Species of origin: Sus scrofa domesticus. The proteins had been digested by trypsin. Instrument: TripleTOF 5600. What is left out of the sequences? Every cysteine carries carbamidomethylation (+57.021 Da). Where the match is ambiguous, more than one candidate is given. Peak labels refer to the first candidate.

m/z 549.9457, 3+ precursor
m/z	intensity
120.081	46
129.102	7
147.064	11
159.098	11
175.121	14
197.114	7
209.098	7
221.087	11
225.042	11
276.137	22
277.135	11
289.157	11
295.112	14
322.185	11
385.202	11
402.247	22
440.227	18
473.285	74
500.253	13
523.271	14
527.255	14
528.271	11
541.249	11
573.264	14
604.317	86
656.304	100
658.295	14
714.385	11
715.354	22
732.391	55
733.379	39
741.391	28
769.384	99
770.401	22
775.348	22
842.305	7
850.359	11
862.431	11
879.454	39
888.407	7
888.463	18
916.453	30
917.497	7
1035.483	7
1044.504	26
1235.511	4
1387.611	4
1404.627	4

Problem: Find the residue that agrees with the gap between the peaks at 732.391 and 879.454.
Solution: It works out to 147.063, which fits phenylalanine (F) (residue mass 147.068).

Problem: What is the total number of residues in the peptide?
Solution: 14 amino acid residues.

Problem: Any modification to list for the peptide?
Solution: The answer is no.

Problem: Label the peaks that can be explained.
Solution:
* 175.121 = y1 +R
* 289.157 = y2 +N
* 402.247 = y3 +L
* 473.285 = y4 +A
* 604.317 = y5 +M
* 732.391 = y6 +Q
* 879.454 = y7 +F
* 440.227 = y7++
* 527.255 = b5
* 656.304 = b6 +E
* 769.384 = b7 +I
* 385.202 = b7++
* 916.453 = b8 +F
* 1044.504 = b9 +Q
* 715.354 = y6-NH3
* 862.431 = y7-NH3
* 741.391 = a7
* 888.463 = a8
* 276.137 = int. FQ
* 120.081 = immonium F

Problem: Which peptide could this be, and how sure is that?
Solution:
1) GRSPEEIFQMALNR	confident, 99%